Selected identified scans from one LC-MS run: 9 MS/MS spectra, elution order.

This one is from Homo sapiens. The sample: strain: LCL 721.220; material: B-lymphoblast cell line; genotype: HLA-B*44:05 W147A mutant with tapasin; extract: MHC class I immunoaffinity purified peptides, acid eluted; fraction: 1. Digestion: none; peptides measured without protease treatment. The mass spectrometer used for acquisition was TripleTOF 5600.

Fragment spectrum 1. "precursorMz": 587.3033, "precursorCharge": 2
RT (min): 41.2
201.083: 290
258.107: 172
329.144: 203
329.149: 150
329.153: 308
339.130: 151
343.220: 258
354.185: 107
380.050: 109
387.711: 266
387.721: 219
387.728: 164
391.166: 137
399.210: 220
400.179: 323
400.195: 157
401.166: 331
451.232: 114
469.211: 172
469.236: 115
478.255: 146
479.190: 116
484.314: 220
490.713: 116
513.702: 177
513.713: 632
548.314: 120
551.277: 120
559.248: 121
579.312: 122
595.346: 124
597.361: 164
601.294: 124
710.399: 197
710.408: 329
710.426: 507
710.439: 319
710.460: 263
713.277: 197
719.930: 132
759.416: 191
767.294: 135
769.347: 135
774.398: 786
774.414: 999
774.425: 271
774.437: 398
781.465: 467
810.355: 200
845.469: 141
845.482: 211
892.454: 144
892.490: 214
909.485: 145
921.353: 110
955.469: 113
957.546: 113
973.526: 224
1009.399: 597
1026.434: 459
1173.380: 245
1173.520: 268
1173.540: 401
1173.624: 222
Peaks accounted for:
m/z 201.083: b2
m/z 329.144: b3
m/z 387.711: y6^2
m/z 400.179: b4
m/z 478.255: y8-H2O^2
m/z 548.314: y4
m/z 774.414: y6
m/z 845.469: y7
m/z 973.526: y8
First choice: AEQAPELM[Oxidation]RL - 0.90

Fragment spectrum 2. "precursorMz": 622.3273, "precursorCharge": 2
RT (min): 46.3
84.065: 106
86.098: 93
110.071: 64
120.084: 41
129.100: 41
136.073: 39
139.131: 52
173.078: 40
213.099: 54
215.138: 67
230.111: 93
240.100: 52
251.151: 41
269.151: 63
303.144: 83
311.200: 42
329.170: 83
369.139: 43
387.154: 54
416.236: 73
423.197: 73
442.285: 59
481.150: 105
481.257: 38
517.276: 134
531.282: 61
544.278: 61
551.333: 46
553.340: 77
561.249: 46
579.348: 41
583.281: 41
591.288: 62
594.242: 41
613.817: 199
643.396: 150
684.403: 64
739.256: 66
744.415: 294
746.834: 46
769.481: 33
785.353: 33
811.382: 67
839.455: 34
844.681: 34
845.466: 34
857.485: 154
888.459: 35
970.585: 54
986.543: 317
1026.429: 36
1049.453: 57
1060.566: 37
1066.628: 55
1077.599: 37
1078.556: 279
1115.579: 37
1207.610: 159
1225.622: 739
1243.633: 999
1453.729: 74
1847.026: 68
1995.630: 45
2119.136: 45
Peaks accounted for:
m/z 86.098: L/I immonium
m/z 110.071: H immonium
m/z 230.111: a2
m/z 240.100: b2-H2O
m/z 303.144: y2
m/z 369.139: b3-H2O
m/z 387.154: b3
m/z 416.236: y3
m/z 531.282: b9-NH3^2
m/z 583.281: b5-H2O
m/z 613.817: p-NH3^2
m/z 744.415: y6
m/z 811.382: b7-NH3
m/z 857.485: y7
m/z 986.543: y8
m/z 1060.566: b9-H2O
m/z 1078.556: b9
m/z 1115.579: y9
m/z 1243.633: p
First choice: QEEITARLHF - 0.99

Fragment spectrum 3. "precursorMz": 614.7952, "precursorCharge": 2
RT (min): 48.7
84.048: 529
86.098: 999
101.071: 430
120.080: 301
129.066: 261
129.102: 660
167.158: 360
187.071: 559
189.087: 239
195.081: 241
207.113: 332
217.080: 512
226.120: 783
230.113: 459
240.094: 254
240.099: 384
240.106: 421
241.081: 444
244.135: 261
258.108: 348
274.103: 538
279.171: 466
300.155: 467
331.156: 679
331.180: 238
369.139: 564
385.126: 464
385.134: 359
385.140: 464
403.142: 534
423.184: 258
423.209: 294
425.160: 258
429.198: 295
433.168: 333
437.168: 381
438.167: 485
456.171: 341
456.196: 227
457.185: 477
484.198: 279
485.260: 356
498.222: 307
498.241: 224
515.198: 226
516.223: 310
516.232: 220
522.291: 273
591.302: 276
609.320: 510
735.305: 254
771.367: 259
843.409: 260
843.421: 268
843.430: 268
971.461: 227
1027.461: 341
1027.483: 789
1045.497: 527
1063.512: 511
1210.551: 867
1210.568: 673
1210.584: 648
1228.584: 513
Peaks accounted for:
m/z 86.098: L/I immonium
m/z 101.071: a1
m/z 120.080: F immonium
m/z 230.113: a2
m/z 240.099: b2-H2O
m/z 241.081: b2-NH3
m/z 258.108: b2
m/z 279.171: y2
m/z 369.139: b3-NH3
m/z 437.168: internal SFSD
m/z 456.171: b4-NH3
m/z 522.291: y4
m/z 591.302: y5-H2O
m/z 609.320: y5
m/z 843.421: y7
m/z 1045.497: b9-H2O
m/z 1063.512: b9
m/z 1228.584: p
First choice: QEQSFSDKLF - 0.99

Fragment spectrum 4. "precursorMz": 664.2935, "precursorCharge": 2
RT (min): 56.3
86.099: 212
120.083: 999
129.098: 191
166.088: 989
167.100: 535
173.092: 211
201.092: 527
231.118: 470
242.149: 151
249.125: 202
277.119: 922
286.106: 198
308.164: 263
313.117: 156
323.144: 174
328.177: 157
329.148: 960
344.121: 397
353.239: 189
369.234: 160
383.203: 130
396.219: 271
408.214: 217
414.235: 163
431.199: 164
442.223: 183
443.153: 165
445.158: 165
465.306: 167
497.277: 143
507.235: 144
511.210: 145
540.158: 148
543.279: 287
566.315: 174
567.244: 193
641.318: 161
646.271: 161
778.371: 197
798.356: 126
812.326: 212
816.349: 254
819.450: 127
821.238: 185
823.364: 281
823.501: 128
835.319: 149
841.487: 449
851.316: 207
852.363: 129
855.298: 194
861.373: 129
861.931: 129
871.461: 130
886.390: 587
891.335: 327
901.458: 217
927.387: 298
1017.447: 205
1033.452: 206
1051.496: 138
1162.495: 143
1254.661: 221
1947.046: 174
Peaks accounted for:
m/z 86.099: L/I immonium
m/z 120.083: F immonium
m/z 166.088: y1
m/z 173.092: a2
m/z 277.119: y2-H2O
m/z 329.148: b3
m/z 344.121: internal NND
m/z 414.235: a4
m/z 442.223: b4
m/z 543.279: b5
m/z 886.390: b8
m/z 1033.452: b9
m/z 1162.495: b10
First choice: AEQLTNNDFEF - 0.99

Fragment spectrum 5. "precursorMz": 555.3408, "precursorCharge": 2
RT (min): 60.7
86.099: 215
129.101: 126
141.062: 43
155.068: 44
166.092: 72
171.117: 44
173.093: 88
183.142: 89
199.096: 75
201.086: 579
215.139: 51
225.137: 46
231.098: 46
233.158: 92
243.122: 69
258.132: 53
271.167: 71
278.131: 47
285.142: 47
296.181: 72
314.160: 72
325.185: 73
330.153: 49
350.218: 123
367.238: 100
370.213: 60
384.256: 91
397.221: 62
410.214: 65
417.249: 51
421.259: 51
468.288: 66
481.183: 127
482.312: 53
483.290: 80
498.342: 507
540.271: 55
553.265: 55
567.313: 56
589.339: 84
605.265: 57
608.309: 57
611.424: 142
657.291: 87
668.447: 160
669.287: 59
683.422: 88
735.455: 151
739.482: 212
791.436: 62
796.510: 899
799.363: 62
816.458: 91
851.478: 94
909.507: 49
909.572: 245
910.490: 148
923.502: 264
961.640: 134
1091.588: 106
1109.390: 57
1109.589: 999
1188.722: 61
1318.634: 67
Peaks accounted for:
m/z 86.099: L/I immonium
m/z 173.093: a2
m/z 201.086: b2
m/z 384.256: y3-NH3
m/z 498.342: y4
m/z 611.424: y5
m/z 668.447: y6
m/z 739.482: y7
m/z 796.510: y8
m/z 909.572: y9
First choice: AELGAGLPLRL - 0.99

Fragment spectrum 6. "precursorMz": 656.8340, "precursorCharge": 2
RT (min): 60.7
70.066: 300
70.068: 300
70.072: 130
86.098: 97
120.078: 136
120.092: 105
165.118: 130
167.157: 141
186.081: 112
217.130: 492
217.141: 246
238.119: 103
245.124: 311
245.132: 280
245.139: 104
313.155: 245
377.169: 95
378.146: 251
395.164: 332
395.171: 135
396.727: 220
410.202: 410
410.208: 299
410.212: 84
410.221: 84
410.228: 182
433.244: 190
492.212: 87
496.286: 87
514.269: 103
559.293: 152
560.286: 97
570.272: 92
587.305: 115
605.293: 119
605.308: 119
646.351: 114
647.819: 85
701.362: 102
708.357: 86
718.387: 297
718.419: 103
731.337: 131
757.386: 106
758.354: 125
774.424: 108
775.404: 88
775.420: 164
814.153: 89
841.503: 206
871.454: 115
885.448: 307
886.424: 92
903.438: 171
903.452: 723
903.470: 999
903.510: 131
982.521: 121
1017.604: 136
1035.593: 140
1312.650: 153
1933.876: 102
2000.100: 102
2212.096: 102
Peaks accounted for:
m/z 70.066: P immonium
m/z 86.098: L/I immonium
m/z 120.078: F immonium
m/z 313.155: y2
m/z 378.146: b3-NH3
m/z 395.164: b3
m/z 410.208: y3
m/z 492.212: b4
m/z 587.305: b5-H2O
m/z 605.308: b5
m/z 701.362: b6-NH3
m/z 718.387: b6
m/z 757.386: b7-H2O
m/z 775.404: b7
m/z 885.448: b8-H2O
m/z 903.470: b8
m/z 982.521: b9-H2O
First choice: QEHPILGQPFF - 0.90

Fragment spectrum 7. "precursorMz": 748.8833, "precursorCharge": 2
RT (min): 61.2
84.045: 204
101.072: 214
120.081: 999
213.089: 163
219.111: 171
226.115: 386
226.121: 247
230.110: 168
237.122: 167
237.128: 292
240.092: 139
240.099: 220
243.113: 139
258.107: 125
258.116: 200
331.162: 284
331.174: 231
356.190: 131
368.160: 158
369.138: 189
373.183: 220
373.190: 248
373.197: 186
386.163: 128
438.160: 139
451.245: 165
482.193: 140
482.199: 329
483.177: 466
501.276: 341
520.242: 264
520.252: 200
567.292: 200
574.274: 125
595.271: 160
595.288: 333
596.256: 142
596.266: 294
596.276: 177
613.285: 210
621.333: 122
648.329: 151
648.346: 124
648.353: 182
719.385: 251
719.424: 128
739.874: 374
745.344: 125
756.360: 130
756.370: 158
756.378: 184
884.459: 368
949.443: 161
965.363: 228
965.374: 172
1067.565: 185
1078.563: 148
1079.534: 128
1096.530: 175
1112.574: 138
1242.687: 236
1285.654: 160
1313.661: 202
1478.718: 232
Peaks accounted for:
m/z 84.045: E-H2O immonium
m/z 101.072: a1
m/z 120.081: F immonium
m/z 219.111: y2-H2O
m/z 230.110: a2
m/z 237.122: y2
m/z 240.099: b2-H2O
m/z 258.107: b2
m/z 356.190: internal QNI
m/z 368.160: b3-H2O
m/z 369.138: b3-NH3
m/z 373.183: internal PQF
m/z 386.163: b3
m/z 482.199: b4-H2O
m/z 483.177: b4-NH3
m/z 501.276: internal KPQF
m/z 520.252: internal PQFF
m/z 595.288: b5-H2O
m/z 596.266: b5-NH3
m/z 613.285: b5
m/z 739.874: p-H2O^2
m/z 756.370: y6
m/z 884.459: y7
m/z 1096.530: b9-NH3
m/z 1313.661: b11-H2O
First choice: QEQNIKPQFFAF - 0.90

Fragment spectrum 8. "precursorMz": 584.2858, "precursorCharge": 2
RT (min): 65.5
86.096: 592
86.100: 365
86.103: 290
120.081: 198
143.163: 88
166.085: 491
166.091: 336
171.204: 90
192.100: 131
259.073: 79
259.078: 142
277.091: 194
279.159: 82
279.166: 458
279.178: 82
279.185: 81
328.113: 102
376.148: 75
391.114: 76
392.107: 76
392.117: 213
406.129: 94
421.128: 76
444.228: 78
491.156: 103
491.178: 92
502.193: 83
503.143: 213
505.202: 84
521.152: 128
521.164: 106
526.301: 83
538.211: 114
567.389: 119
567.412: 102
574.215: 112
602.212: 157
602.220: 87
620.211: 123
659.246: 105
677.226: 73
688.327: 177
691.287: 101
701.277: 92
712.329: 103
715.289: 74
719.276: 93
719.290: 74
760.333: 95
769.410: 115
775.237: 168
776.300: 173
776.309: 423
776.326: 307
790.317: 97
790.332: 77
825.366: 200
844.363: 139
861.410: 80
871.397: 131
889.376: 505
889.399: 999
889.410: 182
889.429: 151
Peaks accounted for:
m/z 86.096: L/I immonium
m/z 120.081: F immonium
m/z 166.085: y1
m/z 279.166: y2
m/z 376.148: b3
m/z 392.107: internal M[Oxidation]ED
m/z 491.178: internal M[Oxidation]EDV
m/z 505.202: b4
m/z 521.152: internal EM[Oxidation]ED
m/z 602.212: b5-H2O
m/z 620.211: b5
m/z 701.277: b6-H2O
m/z 719.290: b6
m/z 776.309: b7
m/z 871.397: b8-H2O
m/z 889.399: b8
First choice: VEM[Oxidation]EDVGLLF - 0.99

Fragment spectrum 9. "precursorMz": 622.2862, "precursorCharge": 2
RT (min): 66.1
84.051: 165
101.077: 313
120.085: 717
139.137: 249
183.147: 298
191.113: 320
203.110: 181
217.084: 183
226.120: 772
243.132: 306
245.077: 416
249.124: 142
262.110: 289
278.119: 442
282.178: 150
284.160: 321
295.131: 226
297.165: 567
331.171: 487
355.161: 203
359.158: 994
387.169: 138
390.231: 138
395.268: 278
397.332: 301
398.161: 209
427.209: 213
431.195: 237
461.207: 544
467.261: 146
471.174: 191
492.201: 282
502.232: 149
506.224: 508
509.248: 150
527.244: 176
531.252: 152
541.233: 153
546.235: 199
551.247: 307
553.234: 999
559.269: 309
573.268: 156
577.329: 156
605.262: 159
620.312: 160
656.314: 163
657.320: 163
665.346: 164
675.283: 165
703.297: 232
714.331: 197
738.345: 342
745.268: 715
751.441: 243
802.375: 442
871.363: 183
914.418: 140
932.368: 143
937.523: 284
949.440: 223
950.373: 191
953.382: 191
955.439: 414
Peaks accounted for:
m/z 295.131: y2
m/z 359.158: b3
m/z 506.224: b4
m/z 738.345: y6
m/z 802.375: b7
m/z 949.440: b8
First choice: TEQFPQAFEF - 0.90